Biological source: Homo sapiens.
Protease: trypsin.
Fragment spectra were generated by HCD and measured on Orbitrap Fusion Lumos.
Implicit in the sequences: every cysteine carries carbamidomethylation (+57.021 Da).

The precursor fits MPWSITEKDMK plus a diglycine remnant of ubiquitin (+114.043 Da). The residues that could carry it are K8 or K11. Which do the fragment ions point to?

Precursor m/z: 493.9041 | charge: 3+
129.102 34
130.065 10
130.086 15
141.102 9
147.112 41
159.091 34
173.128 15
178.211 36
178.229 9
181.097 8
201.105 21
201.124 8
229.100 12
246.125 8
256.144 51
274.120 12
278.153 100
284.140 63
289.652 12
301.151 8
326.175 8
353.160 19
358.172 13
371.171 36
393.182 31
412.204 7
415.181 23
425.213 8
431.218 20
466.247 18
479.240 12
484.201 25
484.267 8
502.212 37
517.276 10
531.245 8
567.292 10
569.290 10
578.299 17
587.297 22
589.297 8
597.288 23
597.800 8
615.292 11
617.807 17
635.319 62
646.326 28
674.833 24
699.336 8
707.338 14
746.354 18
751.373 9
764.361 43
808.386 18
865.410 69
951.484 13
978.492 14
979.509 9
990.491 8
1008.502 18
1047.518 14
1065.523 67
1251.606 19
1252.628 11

For y1 at 147.112, y2 at 278.153 and y3 at 393.182, K8 gives a match and placement on K11 gives none. The site of modification is K8; the peptide is MPWSITEK[GG]DMK.

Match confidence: confident, 99%
Fragment assignments: y1 +K at 147.11, y2 +M at 278.15, y3 +D at 393.18, y4 +K[GG] at 635.32, y5 +E at 764.36, y6 +T at 865.41, y7 +I at 978.49, y8 +S at 1065.52, y9 +W at 1251.61, y10++ +P at 674.83, b2 +MP at 229.10, b3 +W at 415.18, b4 +S at 502.21, b5 +I at 615.29, y1-H2O at 129.10, y1-NH3 at 130.09, y5-H2O at 746.35, y8-H2O at 1047.52, b4-H2O at 484.20, b5-H2O at 597.29, a2 at 201.11, a5 at 587.30, SI-CO internal at 173.13, SI internal at 201.12, WS-CO internal at 246.13, PW-CO internal at 256.14, WS internal at 274.12, PW internal at 284.14, PWS-H2O internal at 353.16, K[GG]D internal at 358.17, PWS internal at 371.17, Imm-W at 159.09